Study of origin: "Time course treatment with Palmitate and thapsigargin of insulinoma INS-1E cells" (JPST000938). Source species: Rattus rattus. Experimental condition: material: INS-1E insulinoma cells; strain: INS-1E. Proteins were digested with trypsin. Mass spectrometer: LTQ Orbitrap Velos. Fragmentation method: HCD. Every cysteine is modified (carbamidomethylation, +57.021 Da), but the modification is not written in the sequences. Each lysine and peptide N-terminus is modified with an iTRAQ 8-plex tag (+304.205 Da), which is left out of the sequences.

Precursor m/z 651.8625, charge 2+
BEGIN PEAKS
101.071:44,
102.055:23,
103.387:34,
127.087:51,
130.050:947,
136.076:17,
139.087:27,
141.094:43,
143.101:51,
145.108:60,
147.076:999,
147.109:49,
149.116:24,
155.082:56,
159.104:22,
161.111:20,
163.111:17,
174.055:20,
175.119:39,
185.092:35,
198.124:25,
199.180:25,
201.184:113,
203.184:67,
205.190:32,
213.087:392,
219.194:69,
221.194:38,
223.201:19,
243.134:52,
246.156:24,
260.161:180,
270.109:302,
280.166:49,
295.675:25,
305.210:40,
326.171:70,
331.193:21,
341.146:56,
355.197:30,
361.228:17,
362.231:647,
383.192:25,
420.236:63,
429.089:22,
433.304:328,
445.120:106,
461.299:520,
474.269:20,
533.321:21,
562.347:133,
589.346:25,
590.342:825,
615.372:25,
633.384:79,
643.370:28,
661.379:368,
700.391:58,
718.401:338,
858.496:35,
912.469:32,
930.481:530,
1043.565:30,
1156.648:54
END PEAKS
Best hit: GVEAGPDLLQ
Confidence in the match: confident, 99%
Mass error: -2.3 ppm
Explained intensity: 85%
Cleavages seen: 8 of 9
From protein: Heterogeneous nuclear ribonucleoprotein Q (Syncrip, A0A0G2K9J1)
Observed mass: 1301.710 Da
Peak identities:
* 101.071 = Q immonium
* 102.055 = E immonium
* 127.087 = int(GP-CO)
* 130.050 = y1-NH3
* 147.076 = y1
* 155.082 = int(GP)
* 185.092 = int(PD-CO)
* 213.087 = int(PD)
* 243.134 = y2-NH3
* 260.161 = y2
* 270.109 = int(GPD)
* 305.210 = whole tag
* 326.171 = int(PDL)
* 341.146 = int(AGPD)
* 362.231 = b1
* 383.192 = int(GPDL)
* 433.304 = a2
* 461.299 = b2
* 562.347 = a3
* 590.342 = b3
* 633.384 = a4
* 661.379 = b4
* 700.391 = b5-H2O
* 718.401 = b5
* 912.469 = b7-H2O
* 930.481 = b7
* 1043.565 = b8
* 1156.648 = b9